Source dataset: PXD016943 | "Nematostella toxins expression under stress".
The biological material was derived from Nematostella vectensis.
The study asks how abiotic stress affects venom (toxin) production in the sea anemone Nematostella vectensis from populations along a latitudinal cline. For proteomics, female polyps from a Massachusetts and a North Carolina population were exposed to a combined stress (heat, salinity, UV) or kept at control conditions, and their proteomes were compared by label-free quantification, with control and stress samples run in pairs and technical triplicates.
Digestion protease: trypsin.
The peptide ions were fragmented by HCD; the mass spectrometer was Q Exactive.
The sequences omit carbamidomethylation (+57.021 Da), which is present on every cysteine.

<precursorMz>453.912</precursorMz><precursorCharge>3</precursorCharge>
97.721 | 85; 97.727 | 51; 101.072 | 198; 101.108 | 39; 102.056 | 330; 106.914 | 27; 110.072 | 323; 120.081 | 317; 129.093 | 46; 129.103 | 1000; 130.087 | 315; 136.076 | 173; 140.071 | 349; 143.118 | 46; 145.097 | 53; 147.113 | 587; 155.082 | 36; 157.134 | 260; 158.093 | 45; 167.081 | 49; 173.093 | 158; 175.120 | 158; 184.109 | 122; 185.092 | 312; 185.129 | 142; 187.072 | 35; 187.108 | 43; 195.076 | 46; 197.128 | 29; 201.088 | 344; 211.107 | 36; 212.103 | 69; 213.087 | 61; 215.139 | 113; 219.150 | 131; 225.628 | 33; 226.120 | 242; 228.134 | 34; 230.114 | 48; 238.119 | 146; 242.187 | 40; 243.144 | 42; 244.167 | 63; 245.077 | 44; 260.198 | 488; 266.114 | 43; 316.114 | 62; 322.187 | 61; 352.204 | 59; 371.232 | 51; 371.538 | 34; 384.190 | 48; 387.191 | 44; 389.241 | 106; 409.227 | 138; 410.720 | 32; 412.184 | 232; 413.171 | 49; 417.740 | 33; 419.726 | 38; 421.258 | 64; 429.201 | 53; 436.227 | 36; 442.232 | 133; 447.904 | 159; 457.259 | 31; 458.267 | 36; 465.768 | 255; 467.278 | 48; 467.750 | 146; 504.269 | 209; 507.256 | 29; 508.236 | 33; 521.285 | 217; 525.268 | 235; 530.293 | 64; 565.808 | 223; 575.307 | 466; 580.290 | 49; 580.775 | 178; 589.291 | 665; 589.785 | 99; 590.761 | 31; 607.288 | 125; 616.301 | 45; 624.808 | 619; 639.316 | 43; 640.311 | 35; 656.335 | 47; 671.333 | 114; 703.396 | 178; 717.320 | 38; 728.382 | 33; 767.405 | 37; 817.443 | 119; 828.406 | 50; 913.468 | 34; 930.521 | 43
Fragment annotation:
147.113 → y(1) +K
260.198 → y(2) +L
389.241 → y(3) +E
504.269 → y(4) +D
575.307 → y(5) +A
703.396 → y(6) +K
352.204 → y(6)++
817.443 → y(7) +N
409.227 → y(7)++
930.521 → y(8) +L
465.768 → y(8)++
530.293 → y(9)++ +E
565.808 → y(10)++ +A
230.114 → b(2) +QT
129.103 → y(1)-H2O
130.087 → y(1)-NH3
242.187 → y(2)-H2O
371.232 → y(3)-H2O
457.259 → y(8)-NH3++
521.285 → y(9)-H2O++
212.103 → b(2)-H2O
213.087 → b(2)-NH3
412.184 → b(4)-H2O
413.171 → b(4)-NH3
525.268 → b(5)-H2O
639.316 → b(6)-H2O
767.405 → b(7)-H2O
419.726 → b(8)-H2O++
101.072 → a(1)
447.904 → precursor-H2O+++
316.114 → internal ADE
429.201 → internal ADEL
101.108 → immonium K
102.056 → immonium E
What it could be:
1. QTAELNKADELK 99%
PTMs: none; Residues whose order the peaks leave open: Q1-T2